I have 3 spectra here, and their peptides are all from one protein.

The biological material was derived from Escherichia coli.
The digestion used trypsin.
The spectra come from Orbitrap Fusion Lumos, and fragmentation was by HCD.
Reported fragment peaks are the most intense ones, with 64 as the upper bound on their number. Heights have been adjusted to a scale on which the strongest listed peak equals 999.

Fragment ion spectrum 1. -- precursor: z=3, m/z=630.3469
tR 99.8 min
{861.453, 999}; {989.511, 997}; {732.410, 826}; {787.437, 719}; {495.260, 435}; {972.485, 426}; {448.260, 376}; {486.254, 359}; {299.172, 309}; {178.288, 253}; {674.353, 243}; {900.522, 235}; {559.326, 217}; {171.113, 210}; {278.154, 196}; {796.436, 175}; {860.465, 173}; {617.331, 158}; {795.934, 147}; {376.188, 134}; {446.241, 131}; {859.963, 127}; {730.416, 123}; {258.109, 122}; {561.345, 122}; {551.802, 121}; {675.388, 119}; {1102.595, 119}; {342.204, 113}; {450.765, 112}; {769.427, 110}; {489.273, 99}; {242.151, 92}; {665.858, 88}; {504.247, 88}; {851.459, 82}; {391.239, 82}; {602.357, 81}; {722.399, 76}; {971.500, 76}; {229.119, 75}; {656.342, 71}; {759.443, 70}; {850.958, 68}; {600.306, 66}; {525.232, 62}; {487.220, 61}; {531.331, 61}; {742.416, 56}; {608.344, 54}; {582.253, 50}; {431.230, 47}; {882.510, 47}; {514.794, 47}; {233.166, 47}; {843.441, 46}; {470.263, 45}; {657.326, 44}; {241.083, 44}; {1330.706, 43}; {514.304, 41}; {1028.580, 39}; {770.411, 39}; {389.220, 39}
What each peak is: {"y2 +MK": 278.154, "y3 +L": 391.239, "y4 +G": 448.260, "y5 +I": 561.345, "y6 +N": 675.388, "y7 +G": 732.410, "y8 +E": 861.453, "y8²⁺": 431.230, "y9 +Q": 989.511, "y9²⁺": 495.260, "y10 +I": 1102.595, "y10²⁺": 551.802, "y11²⁺ +L": 608.344, "y12 +D": 1330.706, "y12²⁺": 665.858, "y13²⁺ +L": 722.399, "y14²⁺ +F": 795.934, "y15²⁺ +Q": 859.963, "b2 +GL": 171.113, "b3 +Q": 299.172, "b4 +F": 446.241, "b5 +L": 559.326, "b6 +D": 674.353, "b7 +L": 787.437, "b8 +I": 900.522, "b9 +Q": 1028.580, "y8-H2O": 843.441, "y9-H2O": 971.500, "y9-NH3": 972.485, "y9-H2O²⁺": 486.254, "y15-H2O²⁺": 850.958, "b6-H2O": 656.342, "b6-NH3": 657.326, "b7-H2O": 769.427, "b7-NH3": 770.411, "b8-H2O": 882.510, "a5": 531.331, "a7": 759.443, "internal LD": 229.119, "internal LQ": 242.151, "internal QE": 258.109, "internal LDL": 342.204, "internal FLD": 376.188, "internal LQF": 389.220, "internal DLIQ": 470.263, "internal FLDL": 489.273, "internal QFLD": 504.247, "y14²⁺ iso1": 796.436, "y15-H2O²⁺ iso1": 851.459, "y15²⁺ iso1": 860.465}
First choice: GLQFLDLIQEGNIGLMK, secure

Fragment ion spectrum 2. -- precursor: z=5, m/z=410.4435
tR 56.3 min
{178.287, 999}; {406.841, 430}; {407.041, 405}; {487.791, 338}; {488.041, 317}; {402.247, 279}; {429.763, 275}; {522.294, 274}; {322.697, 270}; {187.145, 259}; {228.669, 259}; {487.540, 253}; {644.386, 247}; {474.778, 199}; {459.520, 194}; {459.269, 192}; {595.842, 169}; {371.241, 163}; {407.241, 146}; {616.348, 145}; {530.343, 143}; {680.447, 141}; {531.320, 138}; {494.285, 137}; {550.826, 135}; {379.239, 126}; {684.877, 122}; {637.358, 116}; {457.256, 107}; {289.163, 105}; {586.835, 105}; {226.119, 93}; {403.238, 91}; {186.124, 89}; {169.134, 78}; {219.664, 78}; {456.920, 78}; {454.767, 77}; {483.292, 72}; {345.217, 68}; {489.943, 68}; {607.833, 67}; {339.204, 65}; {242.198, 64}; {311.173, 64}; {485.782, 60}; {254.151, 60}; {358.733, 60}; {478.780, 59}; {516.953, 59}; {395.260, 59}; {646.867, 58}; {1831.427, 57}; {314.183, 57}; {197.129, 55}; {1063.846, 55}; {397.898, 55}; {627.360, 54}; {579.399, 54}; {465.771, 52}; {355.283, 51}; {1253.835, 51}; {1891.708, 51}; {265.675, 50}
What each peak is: {"y2 +NR": 289.163, "y3 +L": 402.247, "y4 +K": 530.343, "y4²⁺": 265.675, "y5 +N": 644.386, "y5²⁺": 322.697, "y6²⁺ +I": 379.239, "y7²⁺ +T": 429.763, "y8²⁺ +E": 494.285, "y9²⁺ +I": 550.826, "y10²⁺ +M": 616.348, "y11²⁺ +H": 684.877, "y11³⁺": 456.920, "y12³⁺ +V": 489.943, "y13³⁺ +P": 522.294, "b3 +TIR": 371.241, "b3²⁺": 186.124, "b6 +IPV": 680.447, "b8²⁺ +HM": 474.778, "b9²⁺ +I": 531.320, "b10²⁺ +E": 595.842, "y5-NH3": 627.360, "y5-NH3²⁺": 314.183, "y10-NH3²⁺": 607.833, "b2-H2O": 197.129, "b8-H2O²⁺": 465.771, "b10-H2O²⁺": 586.835, "b11-H2O²⁺": 637.358, "a2": 187.145, "precursor-H2O⁵⁺": 406.841, "precursor-NH3⁵⁺": 407.041, "precursor-NH3⁵⁺ iso1": 407.241, "y11³⁺ iso1": 457.256}
First choice: TIRIPVHMIETINKLNR, secure

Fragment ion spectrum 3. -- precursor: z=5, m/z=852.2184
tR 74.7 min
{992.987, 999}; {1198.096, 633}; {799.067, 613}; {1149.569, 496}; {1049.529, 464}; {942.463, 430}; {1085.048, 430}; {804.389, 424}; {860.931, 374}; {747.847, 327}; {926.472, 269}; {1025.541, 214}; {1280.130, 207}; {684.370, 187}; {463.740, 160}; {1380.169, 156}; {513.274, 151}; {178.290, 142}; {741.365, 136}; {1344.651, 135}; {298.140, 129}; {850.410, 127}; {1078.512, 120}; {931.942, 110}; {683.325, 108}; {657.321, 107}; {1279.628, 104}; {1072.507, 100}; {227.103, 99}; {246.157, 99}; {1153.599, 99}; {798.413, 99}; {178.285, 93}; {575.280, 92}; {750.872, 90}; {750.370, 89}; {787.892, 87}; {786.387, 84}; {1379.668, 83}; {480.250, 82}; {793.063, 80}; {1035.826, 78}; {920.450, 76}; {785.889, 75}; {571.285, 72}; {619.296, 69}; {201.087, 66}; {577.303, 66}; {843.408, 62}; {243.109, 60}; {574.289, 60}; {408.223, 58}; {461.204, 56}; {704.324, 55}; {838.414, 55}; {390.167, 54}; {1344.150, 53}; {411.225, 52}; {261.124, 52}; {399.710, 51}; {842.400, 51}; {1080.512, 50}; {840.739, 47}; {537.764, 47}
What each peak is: {"y2 +AR": 246.157, "y5 +AEE": 575.280, "y6 +E": 704.324, "y8²⁺ +RV": 480.250, "y9²⁺ +D": 537.764, "y10²⁺ +Y": 619.296, "y11²⁺ +Q": 683.325, "y12²⁺ +E": 747.847, "y13²⁺ +L": 804.389, "y14²⁺ +L": 860.931, "y14³⁺": 574.289, "y15²⁺ +Y": 942.463, "y16²⁺ +T": 992.987, "y17²⁺ +I": 1049.529, "y18²⁺ +A": 1085.048, "y19²⁺ +E": 1149.569, "y20²⁺ +P": 1198.096, "y20³⁺": 799.067, "y21²⁺ +Y": 1279.628, "y22²⁺ +E": 1344.150, "y23²⁺ +A": 1379.668, "b5": 571.285, "b6 +I": 684.370, "b7 +N": 798.413, "b7²⁺": 399.710, "b8 +Q": 926.472, "b8²⁺": 463.740, "b9 +V": 1025.541, "b9²⁺": 513.274, "b10 +Q": 1153.599, "b10²⁺": 577.303, "b11²⁺ +C(+57.02)": 657.321, "b13²⁺ +SV": 750.370, "b14²⁺ +A": 785.889, "b15²⁺ +E": 850.410, "b16²⁺ +Y": 931.942, "b19²⁺ +PEA": 1080.512, "b13-H2O²⁺": 741.365, "internal AE": 201.087, "internal PE": 227.103, "internal NQ": 243.109, "internal YP": 261.124, "internal PEA": 298.140, "internal EYP": 390.167, "internal PEAI": 411.225, "internal AEYP": 461.204, "b13²⁺ iso1": 750.872, "b14²⁺ iso1": 786.387, "y21²⁺ iso1": 1280.130, "y22²⁺ iso1": 1344.651, "y23²⁺ iso1": 1380.169}
First choice: RIEDGINQVQC(+57.02)SVAEYPEAITYLLEQYDRVEAEEAR, secure

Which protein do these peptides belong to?
RNA polymerase sigma factor RpoD (rpoD, P00579).

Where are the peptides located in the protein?
RIEDGINQVQCSVAEYPEAITYLLEQYDRVEAEEAR (122-157), GLQFLDLIQEGNIGLMK (398-414), TIRIPVHMIETINKLNR (449-465).

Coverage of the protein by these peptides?
11%, that is 70 of 613 residues.